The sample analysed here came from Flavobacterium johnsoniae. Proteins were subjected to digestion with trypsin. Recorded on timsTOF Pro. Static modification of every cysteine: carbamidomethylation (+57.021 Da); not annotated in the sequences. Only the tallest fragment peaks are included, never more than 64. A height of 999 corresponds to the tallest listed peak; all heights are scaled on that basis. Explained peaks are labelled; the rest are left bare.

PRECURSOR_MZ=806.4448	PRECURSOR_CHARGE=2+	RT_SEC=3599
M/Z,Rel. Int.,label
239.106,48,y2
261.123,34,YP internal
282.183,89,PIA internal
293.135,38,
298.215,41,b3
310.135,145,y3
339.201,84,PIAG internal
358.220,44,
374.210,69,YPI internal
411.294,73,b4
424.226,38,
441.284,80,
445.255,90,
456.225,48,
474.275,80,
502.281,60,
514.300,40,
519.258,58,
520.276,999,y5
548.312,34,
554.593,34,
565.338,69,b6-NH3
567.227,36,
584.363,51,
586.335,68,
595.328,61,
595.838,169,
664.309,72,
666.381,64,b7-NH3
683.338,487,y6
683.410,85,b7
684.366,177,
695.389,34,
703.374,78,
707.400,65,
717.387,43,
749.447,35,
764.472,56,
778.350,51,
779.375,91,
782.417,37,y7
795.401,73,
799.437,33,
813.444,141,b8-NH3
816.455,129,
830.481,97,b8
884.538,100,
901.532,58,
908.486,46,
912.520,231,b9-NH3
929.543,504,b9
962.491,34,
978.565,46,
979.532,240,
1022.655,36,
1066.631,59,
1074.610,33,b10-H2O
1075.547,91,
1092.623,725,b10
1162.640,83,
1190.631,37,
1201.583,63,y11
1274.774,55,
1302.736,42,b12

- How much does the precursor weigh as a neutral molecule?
  Neutral mass = 2 × (m/z − 1.00728) = 1610.875 Da.

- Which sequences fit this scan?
  LAIIGNTFVYPIAGY [confident]